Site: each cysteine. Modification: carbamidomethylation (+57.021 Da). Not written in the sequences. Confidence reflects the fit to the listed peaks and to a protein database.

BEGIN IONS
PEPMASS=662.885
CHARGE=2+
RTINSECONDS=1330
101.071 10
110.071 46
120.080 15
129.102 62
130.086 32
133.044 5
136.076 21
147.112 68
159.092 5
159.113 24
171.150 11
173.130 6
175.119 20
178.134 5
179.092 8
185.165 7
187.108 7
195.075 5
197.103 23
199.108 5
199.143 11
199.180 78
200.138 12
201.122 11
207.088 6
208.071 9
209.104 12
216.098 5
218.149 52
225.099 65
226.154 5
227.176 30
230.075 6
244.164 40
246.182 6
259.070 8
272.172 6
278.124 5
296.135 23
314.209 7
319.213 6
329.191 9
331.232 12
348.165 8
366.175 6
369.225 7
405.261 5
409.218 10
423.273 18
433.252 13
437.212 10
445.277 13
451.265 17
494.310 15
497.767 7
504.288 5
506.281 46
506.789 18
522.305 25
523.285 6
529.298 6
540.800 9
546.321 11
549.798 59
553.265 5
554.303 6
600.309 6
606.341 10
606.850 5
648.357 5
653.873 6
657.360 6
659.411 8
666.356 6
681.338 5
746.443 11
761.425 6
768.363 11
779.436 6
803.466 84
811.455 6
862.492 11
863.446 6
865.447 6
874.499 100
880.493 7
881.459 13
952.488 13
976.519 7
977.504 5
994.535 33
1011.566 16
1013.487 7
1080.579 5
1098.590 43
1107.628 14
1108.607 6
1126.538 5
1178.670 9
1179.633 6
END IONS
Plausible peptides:
* LISHAGSLTNLAK 99%
Molecular formula: C58H101N17O18
Monoisotopic mass: 1323.7510 Da
Matched intensity: 74%
Stretches of unproven order: none
Explained peaks: 874.499 [y_9], 803.466 [y_8], 199.180 [a_2], 147.112 [y_1], 225.099 [int(SH)], 129.102 [y_1-H2O], 549.798 [y_11++], 218.149 [y_2], 110.071 [immonium H], 506.281 [y_10++], 1098.590 [y_11], 994.535 [b_10], 130.086 [y_1-NH3], 227.176 [b_2], 522.305 [b_5], 197.103 [int(SH-CO)], 296.135 [int(SHA)], 423.273 [a_4], 451.265 [b_4], 1011.566 [y_10], 494.310 [a_5], 1107.628 [b_11], 445.277 [y_4], 433.252 [b_4-H2O], 200.138 [y_2-H2O], 209.104 [int(HA)], 331.232 [y_3], 746.443 [y_7], 201.122 [y_2-NH3], 546.321 [y_5], 862.492 [b_9-H2O], 606.341 [y_12++], 409.218 [int(ISHA)], 1178.670 [b_12], 540.800 [y_11-H2O++], 659.411 [y_6], 497.767 [b_10++], 314.209 [b_3], 976.519 [b_10-H2O], 880.493 [b_9], 666.356 [b_7], 761.425 [b_8-H2O], 779.436 [b_8], 554.303 [b_11++], 653.873 [parent-H2O++], 529.298 [y_5-NH3], 207.088 [int(SH-H2O)], 648.357 [b_7-H2O], 216.098 [int(TN)], 977.504 [b_10-NH3], 278.124 [int(SHA-H2O)], 504.288 [b_5-H2O], 1080.579 [y_11-H2O]

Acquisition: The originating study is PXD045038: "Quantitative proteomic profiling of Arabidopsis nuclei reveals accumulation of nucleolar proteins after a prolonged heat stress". Organism: Arabidopsis thaliana. Sample conditions: strain: Col-0; material: seedling nuclei; time: 15-day-old seedlings; medium: MS medium with 1% sucrose; extract: nuclear protein extract. Digestion of the proteins employed trypsin. Acquisition was done on Q Exactive Plus.